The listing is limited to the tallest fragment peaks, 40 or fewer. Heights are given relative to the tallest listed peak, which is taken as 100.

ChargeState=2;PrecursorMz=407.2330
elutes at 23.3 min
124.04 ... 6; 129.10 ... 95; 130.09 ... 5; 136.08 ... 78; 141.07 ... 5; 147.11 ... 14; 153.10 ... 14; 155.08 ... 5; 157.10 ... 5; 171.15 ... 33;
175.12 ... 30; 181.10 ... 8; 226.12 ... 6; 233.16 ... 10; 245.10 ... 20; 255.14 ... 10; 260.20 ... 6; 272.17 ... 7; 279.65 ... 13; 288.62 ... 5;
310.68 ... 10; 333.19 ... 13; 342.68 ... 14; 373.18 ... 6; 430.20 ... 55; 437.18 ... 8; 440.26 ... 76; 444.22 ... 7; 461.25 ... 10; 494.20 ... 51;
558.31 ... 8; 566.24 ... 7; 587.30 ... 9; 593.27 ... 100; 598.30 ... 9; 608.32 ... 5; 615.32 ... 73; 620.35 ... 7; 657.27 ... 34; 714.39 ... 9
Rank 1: VVGPQGTR, probability 0.99
Formula: C34H60N12O11 | Monoisotopic mass: 812.4505 Da | Mass error: +1.2 ppm | Share of listed intensity explained: 23% | Protein: Peptide synthetase MbtE (Peptide synthase) (mbtE, I6Y0L1) | Protein positions: 729-736 | Species: Mycobacterium tuberculosis | Neutral mass: 812.451 Da
Interpreted peaks: [(175.12, "y1 +R"), (333.19, "y3 +GT"), (461.25, "y4 +Q"), (558.31, "y5 +P"), (279.65, "y5++"), (615.32, "y6 +G"), (714.39, "y7 +V"), (444.22, "y4-NH3"), (598.30, "y6-NH3"), (171.15, "a2")]

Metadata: Material from Mycobacterium tuberculosis H37Rv was analysed. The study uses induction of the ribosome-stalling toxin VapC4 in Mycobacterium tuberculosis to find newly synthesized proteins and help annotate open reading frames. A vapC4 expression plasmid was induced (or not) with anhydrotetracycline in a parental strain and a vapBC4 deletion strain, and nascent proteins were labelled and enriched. The proteins underwent trypsin digestion. The mass spectrometer used for acquisition was Orbitrap Eclipse.